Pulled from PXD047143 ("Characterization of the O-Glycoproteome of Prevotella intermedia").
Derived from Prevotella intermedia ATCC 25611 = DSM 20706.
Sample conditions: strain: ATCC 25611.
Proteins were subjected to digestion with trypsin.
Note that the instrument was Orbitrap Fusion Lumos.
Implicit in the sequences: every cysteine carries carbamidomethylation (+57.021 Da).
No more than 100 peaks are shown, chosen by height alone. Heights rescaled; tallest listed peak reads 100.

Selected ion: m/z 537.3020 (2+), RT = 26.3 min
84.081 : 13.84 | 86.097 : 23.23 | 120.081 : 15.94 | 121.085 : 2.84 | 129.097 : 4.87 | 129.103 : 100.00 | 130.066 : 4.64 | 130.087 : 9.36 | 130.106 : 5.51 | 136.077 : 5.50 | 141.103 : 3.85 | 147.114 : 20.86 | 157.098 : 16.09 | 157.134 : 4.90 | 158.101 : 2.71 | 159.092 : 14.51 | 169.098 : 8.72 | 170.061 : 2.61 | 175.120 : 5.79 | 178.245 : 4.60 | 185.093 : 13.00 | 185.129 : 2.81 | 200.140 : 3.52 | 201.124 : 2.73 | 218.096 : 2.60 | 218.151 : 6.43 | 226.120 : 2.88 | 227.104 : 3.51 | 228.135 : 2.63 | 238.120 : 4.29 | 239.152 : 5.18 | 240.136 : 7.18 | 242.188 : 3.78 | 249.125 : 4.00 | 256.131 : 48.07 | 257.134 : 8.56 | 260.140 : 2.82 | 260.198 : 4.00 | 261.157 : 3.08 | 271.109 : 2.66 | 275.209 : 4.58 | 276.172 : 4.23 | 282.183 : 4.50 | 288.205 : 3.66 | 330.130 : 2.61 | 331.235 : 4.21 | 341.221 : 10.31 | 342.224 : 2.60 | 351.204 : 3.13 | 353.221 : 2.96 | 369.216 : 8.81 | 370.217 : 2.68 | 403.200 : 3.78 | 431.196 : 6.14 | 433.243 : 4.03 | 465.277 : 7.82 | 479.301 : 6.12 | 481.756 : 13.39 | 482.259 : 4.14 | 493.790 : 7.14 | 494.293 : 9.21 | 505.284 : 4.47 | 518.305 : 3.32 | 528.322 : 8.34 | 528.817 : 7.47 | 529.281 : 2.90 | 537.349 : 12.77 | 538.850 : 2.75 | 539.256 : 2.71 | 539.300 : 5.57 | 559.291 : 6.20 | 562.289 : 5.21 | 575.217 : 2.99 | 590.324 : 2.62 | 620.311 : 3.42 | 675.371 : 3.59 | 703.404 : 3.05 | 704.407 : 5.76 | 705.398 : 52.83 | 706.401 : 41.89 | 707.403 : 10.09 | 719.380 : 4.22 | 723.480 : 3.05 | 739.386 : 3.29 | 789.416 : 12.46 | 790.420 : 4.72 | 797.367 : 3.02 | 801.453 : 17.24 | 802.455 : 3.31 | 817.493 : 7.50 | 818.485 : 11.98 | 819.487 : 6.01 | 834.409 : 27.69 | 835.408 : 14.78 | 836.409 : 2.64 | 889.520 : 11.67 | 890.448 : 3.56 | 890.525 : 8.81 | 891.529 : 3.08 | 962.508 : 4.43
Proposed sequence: SPALPEGFKK
Match probability: 0.99
Modified residues: none
Formula: C50H80N12O14
Theoretical neutral mass: 1072.5917 Da
Precursor mass error: -2.1 ppm
Share of listed intensity explained: 60%
Backbone bonds with an ion: 7 of 9
Precursor neutral mass: 1072.589 Da
Specificity: one end was not made by the enzyme
Stretches of unproven order: P5-E6, G7-F8
Fragment matches: imm K-NH3 (84.081); imm L/I (86.097); imm F (120.081); imm F M+1 (121.085); y1-H2O (129.103); y1-NH3 (130.087); y1-H2O M+1 (130.106); y1 (147.114); a2 (157.098); a2 M+1 (158.101); b2 (185.093); a3 (228.135); b3-H2O (238.120); b3 (256.131); b3 M+1 (257.134); y2 (275.209); internal PAL (282.183); a4 (341.221); a4 M+1 (342.224); b4-H2O (351.204); b4 (369.216); b4 M+1 (370.217); internal PEGF (431.196); y4 (479.301); y9++ (493.790); internal PEGFK (559.291); y6 (705.398); y6 M+1 (706.401); y6 M+2 (707.403); y7-NH3 (801.453); y7-NH3 M+1 (802.455); y7 (818.485); y7 M+1 (819.487); y8 (889.520); y8 M+1 (890.525); y8 M+2 (891.529)